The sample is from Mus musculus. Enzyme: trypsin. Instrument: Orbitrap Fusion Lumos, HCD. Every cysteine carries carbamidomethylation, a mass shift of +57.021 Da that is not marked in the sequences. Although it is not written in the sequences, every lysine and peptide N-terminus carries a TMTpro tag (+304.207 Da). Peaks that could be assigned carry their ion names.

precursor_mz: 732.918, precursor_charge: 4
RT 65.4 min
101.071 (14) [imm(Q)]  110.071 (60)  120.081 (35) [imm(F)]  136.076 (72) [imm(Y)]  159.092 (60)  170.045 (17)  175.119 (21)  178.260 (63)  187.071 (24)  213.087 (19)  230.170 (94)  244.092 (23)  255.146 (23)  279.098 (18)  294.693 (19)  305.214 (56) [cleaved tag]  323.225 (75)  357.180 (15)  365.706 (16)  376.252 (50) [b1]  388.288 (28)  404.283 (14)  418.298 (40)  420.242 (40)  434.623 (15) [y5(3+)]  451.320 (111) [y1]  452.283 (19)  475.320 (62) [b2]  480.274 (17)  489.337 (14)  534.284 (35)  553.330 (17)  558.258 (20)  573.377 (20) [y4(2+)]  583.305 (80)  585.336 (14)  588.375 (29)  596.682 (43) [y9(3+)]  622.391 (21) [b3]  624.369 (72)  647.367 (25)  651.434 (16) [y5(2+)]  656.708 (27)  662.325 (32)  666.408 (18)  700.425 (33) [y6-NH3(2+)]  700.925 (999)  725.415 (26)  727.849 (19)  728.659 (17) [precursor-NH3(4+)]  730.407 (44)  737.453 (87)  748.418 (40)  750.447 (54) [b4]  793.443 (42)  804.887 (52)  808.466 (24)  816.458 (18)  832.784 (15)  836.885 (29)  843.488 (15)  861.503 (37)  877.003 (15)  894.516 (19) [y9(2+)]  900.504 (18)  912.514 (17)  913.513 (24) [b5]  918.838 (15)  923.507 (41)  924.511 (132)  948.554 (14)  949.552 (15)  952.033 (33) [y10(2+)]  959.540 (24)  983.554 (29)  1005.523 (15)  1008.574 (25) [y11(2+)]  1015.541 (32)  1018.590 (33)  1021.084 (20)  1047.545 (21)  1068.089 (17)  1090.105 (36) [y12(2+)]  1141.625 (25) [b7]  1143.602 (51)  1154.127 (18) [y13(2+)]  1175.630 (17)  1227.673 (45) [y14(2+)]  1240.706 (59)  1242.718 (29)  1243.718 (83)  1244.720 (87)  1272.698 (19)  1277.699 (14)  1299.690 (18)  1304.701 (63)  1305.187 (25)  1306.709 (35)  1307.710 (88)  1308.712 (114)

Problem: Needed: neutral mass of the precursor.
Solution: 2927.643 Da, calculated as (m/z − 1.00728) × 4.

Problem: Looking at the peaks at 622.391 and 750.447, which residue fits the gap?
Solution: With a residue mass of 128.059, glutamine (Q) matches the gap of 128.056.

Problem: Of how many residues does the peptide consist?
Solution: 16 residues.

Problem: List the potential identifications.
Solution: AVFQYIDENQDRYVKK
P(correct): 99%
Could also be: none found

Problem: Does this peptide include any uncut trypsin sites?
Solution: Yes: after R12 and K15 (2 in all).

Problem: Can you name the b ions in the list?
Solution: b1, b2, b3, b4, b5 and b7.

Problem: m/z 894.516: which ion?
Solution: Peak at m/z 894.516, assigned y9(2+): the last 9 residues (ENQDRYVKK), charge 2+.